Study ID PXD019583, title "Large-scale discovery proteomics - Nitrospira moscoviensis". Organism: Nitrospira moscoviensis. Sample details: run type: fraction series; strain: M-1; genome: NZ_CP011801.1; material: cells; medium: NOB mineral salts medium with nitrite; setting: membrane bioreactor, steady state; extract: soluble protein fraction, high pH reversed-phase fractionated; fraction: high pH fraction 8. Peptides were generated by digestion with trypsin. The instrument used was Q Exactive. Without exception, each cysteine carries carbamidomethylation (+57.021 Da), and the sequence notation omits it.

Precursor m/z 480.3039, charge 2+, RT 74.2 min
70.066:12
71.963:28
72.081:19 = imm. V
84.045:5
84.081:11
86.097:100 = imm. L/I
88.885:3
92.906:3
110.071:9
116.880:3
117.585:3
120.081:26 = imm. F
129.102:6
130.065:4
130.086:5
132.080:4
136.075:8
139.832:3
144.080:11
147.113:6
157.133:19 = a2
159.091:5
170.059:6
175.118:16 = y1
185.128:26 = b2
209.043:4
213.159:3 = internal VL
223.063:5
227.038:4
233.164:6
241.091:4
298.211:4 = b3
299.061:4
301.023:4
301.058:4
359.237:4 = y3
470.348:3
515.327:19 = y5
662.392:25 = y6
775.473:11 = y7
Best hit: LALFGVLAR
Estimated probability: 99%
Error: -3.3 ppm | Matched intensity: 61% | Bonds covered: 5 of 8 | Source protein: Glycosyltransferase (NITMOv2_3402, A0A0K2GG13) | Precursor neutral mass: 958.593 Da | Order taken from the database: L1-A2, G5-V6, L7-A8